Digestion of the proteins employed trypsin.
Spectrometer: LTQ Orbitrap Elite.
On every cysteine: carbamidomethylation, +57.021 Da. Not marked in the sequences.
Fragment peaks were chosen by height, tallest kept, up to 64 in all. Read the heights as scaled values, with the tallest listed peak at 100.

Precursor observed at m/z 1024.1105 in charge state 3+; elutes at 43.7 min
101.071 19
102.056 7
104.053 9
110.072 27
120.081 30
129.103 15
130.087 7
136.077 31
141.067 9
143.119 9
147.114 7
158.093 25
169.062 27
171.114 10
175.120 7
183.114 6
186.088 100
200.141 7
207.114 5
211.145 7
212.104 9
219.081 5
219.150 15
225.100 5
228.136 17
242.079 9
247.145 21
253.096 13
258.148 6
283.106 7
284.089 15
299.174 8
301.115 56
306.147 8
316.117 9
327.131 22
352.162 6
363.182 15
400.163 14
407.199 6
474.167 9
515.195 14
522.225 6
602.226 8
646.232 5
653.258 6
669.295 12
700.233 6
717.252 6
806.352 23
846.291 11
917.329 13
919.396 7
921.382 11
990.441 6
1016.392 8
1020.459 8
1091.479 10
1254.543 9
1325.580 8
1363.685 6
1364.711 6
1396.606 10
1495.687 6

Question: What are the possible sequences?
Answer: NADMPNDM(ox)QDEAVQVAAYAVDHFDMEK
How sure: strong
Competing matches: NADM(ox)PNDMQDEAVQVAAYAVDHFDMEK (very weak)
Localization is not certain.

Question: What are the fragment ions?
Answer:
- immonium Q, 101.071
- immonium E, 102.056
- immonium M, 104.053
- immonium H, 110.072
- immonium F, 120.081
- y1-H2O, 129.103
- y1-NH3, 130.087
- immonium Y, 136.077
- internal AV-CO, 143.119
- y1, 147.114
- a2, 158.093
- b2-NH3, 169.062
- internal AV, 171.114
- b2, 186.088
- internal VQ-CO, 200.141
- internal PN, 212.104
- internal DH-CO, 225.100
- internal VQ, 228.136
- internal DH, 253.096
- y2-H2O, 258.148
- b3-H2O, 283.106
- b3-NH3, 284.089
- internal AVQ, 299.174
- b3, 301.115
- internal AAY, 306.147
- internal DEA, 316.117
- internal PND, 327.131
- internal VDH, 352.162
- internal DHF, 400.163
- y3, 407.199
- internal PNDM(ox), 474.167
- y4, 522.225
- internal PNDM(ox)Q, 602.226
- y5, 669.295
- internal PNDM(ox)QD, 717.252
- y6, 806.352
- y7, 921.382
- y8, 1020.459
- y9, 1091.479
- y10, 1254.543
- y11, 1325.580
- y12, 1396.606
- y13, 1495.687

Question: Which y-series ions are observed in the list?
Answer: y1, y3, y4, y5, y6, y7, y8, y9, y10, y11, y12 and y13.

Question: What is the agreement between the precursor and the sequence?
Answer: A theoretical m/z of 1024.1003 puts the error at +10.0 ppm.

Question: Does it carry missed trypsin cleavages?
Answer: No site was missed.